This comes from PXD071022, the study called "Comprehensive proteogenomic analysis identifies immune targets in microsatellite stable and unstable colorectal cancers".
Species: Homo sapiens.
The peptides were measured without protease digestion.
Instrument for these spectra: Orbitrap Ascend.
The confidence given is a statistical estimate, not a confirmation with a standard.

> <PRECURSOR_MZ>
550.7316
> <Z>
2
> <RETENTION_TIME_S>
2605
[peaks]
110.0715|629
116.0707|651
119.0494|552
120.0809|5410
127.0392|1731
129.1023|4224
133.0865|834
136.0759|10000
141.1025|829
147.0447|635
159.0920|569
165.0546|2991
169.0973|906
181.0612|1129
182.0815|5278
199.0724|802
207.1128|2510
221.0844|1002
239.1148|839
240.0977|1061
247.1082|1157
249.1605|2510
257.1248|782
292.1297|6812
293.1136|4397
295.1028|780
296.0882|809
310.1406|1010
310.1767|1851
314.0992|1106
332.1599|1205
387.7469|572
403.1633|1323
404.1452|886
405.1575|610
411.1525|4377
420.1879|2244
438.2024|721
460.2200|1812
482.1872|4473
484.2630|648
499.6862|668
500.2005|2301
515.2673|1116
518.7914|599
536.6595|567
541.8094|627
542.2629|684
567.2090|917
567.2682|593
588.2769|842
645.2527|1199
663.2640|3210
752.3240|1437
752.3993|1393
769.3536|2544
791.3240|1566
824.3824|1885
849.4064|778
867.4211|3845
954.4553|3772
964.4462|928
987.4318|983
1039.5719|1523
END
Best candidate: ESDPAYQQY - 99%
Molecular formula: C48H65N11O19 | Theoretical neutral mass: 1099.4458 Da | Precursor error: +2.6 ppm | Matched intensity: 49% | Bond coverage: 5 of 8 | Order not fixed by the main ion series: E1-D3, P4-A5
Peak labels:
136.0759,immonium Y
182.0815,y1
199.0724,b2-H2O
292.1297,y2-H2O
293.1136,y2-NH3
310.1406,y2
314.0992,b3-H2O
332.1599,internal PAY
411.1525,b4-H2O
420.1879,y3-H2O
438.2024,y3
460.2200,internal PAYQ
482.1872,b5-H2O
500.2005,b5
588.2769,internal PAYQQ
645.2527,b6-H2O
663.2640,b6
752.3240,y6-NH3
769.3536,y6
791.3240,b7